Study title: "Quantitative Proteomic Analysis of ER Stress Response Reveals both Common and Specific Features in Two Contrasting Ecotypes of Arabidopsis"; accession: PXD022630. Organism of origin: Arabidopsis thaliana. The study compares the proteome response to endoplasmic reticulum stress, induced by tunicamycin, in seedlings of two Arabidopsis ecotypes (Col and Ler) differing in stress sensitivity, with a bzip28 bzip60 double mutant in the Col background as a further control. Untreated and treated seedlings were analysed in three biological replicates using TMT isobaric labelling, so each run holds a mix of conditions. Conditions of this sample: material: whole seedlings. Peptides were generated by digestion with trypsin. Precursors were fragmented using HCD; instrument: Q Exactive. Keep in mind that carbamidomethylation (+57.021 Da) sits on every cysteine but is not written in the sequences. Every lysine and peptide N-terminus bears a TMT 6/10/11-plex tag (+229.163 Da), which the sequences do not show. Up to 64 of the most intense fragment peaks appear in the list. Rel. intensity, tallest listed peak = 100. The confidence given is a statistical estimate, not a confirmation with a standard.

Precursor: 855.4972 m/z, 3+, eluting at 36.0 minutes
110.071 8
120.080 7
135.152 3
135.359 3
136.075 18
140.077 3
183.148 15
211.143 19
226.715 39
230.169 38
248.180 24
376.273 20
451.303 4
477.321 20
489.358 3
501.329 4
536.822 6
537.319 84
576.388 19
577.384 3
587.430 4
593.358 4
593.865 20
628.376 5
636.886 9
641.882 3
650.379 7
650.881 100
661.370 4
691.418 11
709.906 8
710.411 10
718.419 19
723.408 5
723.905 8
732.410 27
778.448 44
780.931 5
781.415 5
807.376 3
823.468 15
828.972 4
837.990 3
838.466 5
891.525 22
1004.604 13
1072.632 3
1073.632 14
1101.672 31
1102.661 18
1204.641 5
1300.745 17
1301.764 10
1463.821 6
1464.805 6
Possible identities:
- KSGGLGDLNYPLISDVTK	99%
Modified residues: only the fixed ones
Formula: C107[13C]12H197N24[15N]3O34
Calculated mass: 2563.4830 Da
Explained intensity: 77%
Backbone bonds with an ion: 13 of 17
Precursor neutral mass: 2563.470 Da
Peak labels:
136.075  imm(Y)
183.148  PL-28 internal
211.143  PL internal
230.169  tag ion
376.273  y1
451.303  b5^2+
477.321  y2
537.319  b7^2+
576.388  y3
577.384  y3 13C
587.430  b1
593.865  b8^2+
641.882  b9-18^2+
650.881  b9^2+
691.418  y4
723.408  b10-18^2+
723.905  b10-17^2+
732.410  b10^2+
778.448  y5
780.931  b11^2+
823.468  y13-18^2+
828.972  b12-17^2+
891.525  y6
1004.604  y7
1073.632  b7
1101.672  y8
1102.661  y8 13C
1300.745  b9
1301.764  b9 13C
1463.821  b10
1464.805  b10 13C